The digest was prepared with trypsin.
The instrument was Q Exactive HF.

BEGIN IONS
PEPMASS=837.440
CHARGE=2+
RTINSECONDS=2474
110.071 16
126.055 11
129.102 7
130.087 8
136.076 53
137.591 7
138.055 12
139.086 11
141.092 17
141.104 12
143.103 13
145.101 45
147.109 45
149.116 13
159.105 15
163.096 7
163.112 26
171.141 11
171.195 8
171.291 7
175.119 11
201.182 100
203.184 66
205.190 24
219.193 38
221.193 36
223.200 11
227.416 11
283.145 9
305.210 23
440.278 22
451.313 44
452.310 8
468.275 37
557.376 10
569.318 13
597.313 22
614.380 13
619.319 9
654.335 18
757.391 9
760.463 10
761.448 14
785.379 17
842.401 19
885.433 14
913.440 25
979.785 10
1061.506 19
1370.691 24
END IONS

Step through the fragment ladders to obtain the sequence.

For precursor m/z 837.440 and charge 2+: neutral mass 1672.865 Da.

Take water plus a proton (19.018) as the start and read the y series from the C-terminus:
y1 451.313: +432.295 = K(+304.21)
y2 614.380: +163.067 = Y
y3 761.448: +147.068 = F
Beyond the last y ion, up to the whole peptide (MH+): 912.42 = a stretch of undetermined residues

b ions, from the N-terminus, starting at a proton (1.007):
b1 468.275: +467.268 = Y with the terminal +304.21
b2 597.313: +129.038 = E
b3 654.335: +57.022 = G
b4 785.379: +131.044 = M
b5 842.401: +57.022 = G
b6 913.440: +71.039 = A
MH+ minus water minus the last b ion: 742.42 = a stretch of undetermined residues

The matched sequence, [iTRAQ8plex]-YEGMGAFYK[iTRAQ8plex], has a theoretical mass of 1672.874 Da.

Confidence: 99%
Ions assigned:
451.313,y1
614.380,y2
761.448,y3
468.275,b1
597.313,b2
654.335,b3
785.379,b4
842.401,b5
913.440,b6
440.278,a1
569.318,a2
136.076,imm Y
305.210,tag ion